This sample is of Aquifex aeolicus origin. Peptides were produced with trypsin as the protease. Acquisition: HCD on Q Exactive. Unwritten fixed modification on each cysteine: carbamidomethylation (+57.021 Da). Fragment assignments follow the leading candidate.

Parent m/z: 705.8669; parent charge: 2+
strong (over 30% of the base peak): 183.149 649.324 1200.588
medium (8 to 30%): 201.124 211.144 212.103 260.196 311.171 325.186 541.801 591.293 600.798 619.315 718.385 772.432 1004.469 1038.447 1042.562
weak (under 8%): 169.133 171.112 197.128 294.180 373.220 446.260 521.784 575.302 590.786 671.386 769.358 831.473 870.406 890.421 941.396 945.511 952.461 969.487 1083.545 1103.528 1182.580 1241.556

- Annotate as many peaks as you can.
  - 169.133: int(PV-CO)
- 183.149: a2
- 197.128: int(PV)
- 211.144: b2
- 260.196: y2
- 294.180: int(PPV)
- 311.171: int(PVN)
- 446.260: y4
- 575.302: y5
- 600.798: y10++
- 649.324: y11++
- 890.421: y7
- 1004.469: y8
- 1103.528: y9
- 1182.580: y10-H2O
- 1200.588: y10

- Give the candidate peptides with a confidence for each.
  LPPVNWEEGELK - firm

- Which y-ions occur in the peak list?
  y2, y4, y5, y7, y8, y9, y10 and y11.

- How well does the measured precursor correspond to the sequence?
  The theoretical m/z is 705.8668, which gives an error of +0.1 ppm.

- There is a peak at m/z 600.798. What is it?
  At m/z 600.798 the ion is y10++, which denotes the last 10 residues (PVNWEEGELK), charge 2+.

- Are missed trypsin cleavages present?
  Count: 0.